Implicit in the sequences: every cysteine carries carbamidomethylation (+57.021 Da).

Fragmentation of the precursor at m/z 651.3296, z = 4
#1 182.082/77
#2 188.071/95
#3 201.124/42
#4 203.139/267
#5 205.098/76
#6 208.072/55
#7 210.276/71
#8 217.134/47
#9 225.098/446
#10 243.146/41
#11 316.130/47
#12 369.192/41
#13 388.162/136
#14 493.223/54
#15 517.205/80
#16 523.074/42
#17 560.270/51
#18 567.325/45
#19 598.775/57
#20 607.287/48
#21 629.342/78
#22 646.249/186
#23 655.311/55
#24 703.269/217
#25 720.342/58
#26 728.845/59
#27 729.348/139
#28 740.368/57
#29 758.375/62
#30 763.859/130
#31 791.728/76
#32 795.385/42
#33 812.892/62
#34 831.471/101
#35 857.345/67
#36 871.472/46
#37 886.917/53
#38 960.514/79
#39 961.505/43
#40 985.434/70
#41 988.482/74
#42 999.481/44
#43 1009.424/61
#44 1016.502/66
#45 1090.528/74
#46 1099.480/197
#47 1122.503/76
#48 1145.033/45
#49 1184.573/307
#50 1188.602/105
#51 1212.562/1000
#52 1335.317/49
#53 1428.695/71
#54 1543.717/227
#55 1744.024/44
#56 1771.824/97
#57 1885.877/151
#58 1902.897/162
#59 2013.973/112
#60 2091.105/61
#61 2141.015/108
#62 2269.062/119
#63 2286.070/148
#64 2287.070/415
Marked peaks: SL internal (201.124); y2+ (203.139); b2+ (225.098); KN internal (243.146); b3+ (388.162); b9++ (493.223); b4+ (517.205); PFSVE internal (560.270); b5+ (646.249); b12++ (655.311); b6+ (703.269); b13-NH3++ (720.342); b13++ (728.845); b14-NH3++ (763.859); b15-H2O++ (812.892); y7+ (831.471); b8+ (857.345); y8+ (960.514); b9+ (985.434); b10+ (1099.480); a11+ (1184.573); b11+ (1212.562); b14+ (1543.717); b16+ (1771.824); b17+ (1885.877); b18+ (2013.973); b20-H2O+ (2269.062); b20+ (2287.070)
Plausible peptides:
1. SHYEEGPGKNLPFSVENKWSLLA [0.99]
Formula: C119H176N30O36
Theoretical neutral mass: 2601.2864 Da
Matched intensity: 66%
Backbone bonds with an ion: 18 of 22
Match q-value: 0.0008
Protein: Cytochrome c oxidase subunit 7C, mitochondrial (COX7C, P15954)

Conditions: The analysed material came from Homo sapiens. The study profiles MHC class I-presented peptides of human induced pluripotent stem cells to find pluripotency-associated peptides that could serve as shared tumor-specific antigens. Three iPSC lines were analysed either untreated or after interferon gamma treatment to raise MHC-I levels, each in two technical injections. These are peptides measured without any protease digest. Tandem mass spectra were obtained on Q Exactive HF.